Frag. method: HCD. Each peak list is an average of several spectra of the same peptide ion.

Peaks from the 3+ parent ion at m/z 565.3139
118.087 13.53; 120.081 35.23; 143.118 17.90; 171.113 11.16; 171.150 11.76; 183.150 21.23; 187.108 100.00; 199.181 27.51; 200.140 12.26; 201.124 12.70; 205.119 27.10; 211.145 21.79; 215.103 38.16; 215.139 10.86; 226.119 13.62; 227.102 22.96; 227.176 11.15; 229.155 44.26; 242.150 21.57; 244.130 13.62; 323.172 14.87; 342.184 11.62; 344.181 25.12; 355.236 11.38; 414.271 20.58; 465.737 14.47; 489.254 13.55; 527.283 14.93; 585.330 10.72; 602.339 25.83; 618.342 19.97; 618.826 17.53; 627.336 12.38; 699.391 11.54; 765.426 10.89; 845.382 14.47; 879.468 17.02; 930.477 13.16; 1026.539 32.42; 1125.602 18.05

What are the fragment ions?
{"120.08": "Imm-F", "187.11": "a2", "200.14": "y3-NH3 2+", "215.10": "b2", "355.24": "int. LIQ", "489.25": "int. QVFN", "618.83": "y10-NH3 2+", "627.34": "y10 2+", "765.43": "y6", "879.47": "y7", "1026.54": "y8", "1125.60": "y9"}

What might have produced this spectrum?
DVLIQVFNFSDRLK
P(correct): 0.99